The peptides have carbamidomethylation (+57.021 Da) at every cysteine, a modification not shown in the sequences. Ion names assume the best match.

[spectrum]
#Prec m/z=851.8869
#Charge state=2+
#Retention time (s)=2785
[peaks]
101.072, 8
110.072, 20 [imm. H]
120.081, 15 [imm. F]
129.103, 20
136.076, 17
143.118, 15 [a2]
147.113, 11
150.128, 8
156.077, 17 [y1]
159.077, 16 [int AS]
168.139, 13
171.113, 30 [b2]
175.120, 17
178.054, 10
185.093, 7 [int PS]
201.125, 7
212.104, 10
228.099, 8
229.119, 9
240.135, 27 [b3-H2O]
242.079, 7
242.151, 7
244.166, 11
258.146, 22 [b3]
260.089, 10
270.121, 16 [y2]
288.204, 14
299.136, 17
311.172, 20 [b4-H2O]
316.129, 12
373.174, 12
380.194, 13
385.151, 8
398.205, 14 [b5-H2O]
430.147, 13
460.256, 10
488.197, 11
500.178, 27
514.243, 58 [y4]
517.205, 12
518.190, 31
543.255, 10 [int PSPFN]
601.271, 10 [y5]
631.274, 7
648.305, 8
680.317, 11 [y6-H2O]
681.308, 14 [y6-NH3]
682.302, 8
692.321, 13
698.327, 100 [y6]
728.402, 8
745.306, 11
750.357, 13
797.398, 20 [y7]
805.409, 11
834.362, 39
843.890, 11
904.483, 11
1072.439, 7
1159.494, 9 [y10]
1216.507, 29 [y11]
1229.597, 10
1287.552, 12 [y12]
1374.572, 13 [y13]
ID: VASASAGSCDVPSPFNH (prob. 0.99)
Chemical formula: C71H107N21O26S | Error: +10.3 ppm | Backbone bonds with an ion: 12 of 16 | Protein match: Drebrin (DBN1, Q16643) | Stretches of unproven order: V1-A2, S8-D10, P14-F15

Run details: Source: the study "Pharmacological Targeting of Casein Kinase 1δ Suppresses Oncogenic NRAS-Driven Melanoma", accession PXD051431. The sample was prepared from Homo sapiens. Sample details: strain: SK-MEL-103; material: cells; treatment: bait: FLAG-S-NRAS Q61R; extract: tandem affinity purification (anti-FLAG then S-protein). Protein digestion was performed with trypsin. Instrument: Q Exactive; fragmentation: HCD.